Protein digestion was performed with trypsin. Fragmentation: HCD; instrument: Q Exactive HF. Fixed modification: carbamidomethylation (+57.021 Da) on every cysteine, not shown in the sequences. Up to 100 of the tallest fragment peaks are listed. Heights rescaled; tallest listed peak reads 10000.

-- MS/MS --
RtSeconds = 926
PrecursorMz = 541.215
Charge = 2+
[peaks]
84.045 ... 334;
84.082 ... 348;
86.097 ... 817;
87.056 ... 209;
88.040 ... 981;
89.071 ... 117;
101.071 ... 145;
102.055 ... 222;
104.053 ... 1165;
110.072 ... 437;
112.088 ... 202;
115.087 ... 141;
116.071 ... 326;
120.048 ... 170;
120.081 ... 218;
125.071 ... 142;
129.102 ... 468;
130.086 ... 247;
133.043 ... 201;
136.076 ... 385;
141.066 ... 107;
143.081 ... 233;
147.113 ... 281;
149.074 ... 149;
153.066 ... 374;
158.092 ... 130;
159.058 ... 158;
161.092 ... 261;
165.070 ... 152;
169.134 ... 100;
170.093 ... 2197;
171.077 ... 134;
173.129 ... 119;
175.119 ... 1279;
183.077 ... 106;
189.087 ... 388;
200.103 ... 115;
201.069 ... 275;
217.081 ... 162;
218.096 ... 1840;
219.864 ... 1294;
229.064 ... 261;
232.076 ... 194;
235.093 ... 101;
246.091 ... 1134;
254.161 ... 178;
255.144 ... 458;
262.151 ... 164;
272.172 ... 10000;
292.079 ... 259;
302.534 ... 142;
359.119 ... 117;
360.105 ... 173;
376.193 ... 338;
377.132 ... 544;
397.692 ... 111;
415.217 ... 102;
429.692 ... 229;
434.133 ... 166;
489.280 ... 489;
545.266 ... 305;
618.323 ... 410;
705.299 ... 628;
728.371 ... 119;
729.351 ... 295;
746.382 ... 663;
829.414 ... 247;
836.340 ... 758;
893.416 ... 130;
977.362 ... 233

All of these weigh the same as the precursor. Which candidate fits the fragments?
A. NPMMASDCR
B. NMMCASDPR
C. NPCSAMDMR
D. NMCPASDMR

B, that is, NMMCASDPR. The counts of b and y ions that match are 1 for A, 7 for B, 1 for C and 3 for D.

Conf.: very strong
Ion assignments: y1 175.119, y2 272.172, y5 545.266, y6 705.299, y7 836.340, b2 246.091, b3 377.132, y1-NH3 158.092, y2-H2O 254.161, y2-NH3 255.144, b2-NH3 229.064, b3-H2O 359.119, b3-NH3 360.105, a1 87.056, a2 218.096, internal-CA 232.076, internal-MC 292.079, internal-CASD 434.133, imm D 88.040, imm M 104.053, imm R-NH3 112.088, imm C(cam) 133.043